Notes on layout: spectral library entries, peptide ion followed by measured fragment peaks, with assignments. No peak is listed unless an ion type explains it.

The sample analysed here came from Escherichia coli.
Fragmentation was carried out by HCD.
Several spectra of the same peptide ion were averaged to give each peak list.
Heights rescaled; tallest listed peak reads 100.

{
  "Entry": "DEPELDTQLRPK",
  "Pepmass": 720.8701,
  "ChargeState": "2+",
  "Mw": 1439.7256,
  "data": {"101.071": [57, "Imm-Q"], "102.055": [38, "Imm-E"], "112.087": [15, "Imm-R-NH3"], "129.102": [100, "y_1-H2O"], "130.087": [30, "y_1-NH3"], "147.113": [60, "y_1"], "217.082": [88, "a_2"], "244.166": [30, "y_2"], "245.077": [41, "b_2"], "340.187": [19, "PEL internal"], "342.130": [21, "b_3"], "400.268": [21, "y_3"], "455.215": [27, "PELD internal"], "513.354": [21, "y_4"], "598.838": [31, "y_10++"], "641.412": [23, "y_5"], "742.458": [78, "y_6"], "857.488": [90, "y_7"], "970.569": [100, "y_8"], "1099.611": [68, "y_9"], "1196.664": [45, "y_10"]}
}
Estimated probability: 99%